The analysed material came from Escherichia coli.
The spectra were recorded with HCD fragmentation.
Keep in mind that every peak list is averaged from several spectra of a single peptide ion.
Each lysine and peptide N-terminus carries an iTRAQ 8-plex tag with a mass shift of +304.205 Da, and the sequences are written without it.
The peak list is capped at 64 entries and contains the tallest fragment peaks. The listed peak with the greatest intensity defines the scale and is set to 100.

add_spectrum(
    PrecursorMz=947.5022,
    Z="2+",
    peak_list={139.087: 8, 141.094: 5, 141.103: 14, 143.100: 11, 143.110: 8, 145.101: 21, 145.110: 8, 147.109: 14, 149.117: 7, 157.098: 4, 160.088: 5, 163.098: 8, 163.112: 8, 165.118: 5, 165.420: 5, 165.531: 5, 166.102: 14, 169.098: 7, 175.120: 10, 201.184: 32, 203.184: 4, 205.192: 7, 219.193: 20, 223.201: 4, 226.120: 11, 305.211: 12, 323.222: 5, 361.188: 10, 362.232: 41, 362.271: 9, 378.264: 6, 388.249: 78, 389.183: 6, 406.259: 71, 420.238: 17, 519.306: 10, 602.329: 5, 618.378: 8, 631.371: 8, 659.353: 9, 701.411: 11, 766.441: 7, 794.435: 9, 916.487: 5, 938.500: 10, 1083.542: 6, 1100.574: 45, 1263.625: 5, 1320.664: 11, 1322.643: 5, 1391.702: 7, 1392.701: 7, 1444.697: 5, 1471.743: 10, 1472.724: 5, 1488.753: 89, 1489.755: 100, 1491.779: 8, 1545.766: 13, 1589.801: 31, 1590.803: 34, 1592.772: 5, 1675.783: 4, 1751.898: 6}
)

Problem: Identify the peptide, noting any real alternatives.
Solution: TPAGYPSGSLGPTTAGR, very strong

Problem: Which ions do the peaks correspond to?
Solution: y1 (175.120), PAG internal (226.120), cleaved tag (305.211), a1 (378.264), PAGY internal (389.183), b1 (406.259), y6 (602.329), b4 (631.371), y7 (659.353), a5 (766.441), b5 (794.435), y10 (916.487), precursor-H2O 2+ (938.500), y12-NH3 (1083.542), y12 (1100.574), y13 (1263.625), y14 (1320.664), y15 (1391.702), y15 M+1 (1392.701), y16-NH3 (1471.743), y16-NH3 M+1 (1472.724), y16 (1488.753), y16 M+1 (1489.755)

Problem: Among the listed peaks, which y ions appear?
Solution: y1, y6, y7, y10, y12, y13, y14, y15 and y16.

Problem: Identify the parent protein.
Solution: Fumarate hydratase class I, anaerobic (fumB, P14407), residues 427 to 443.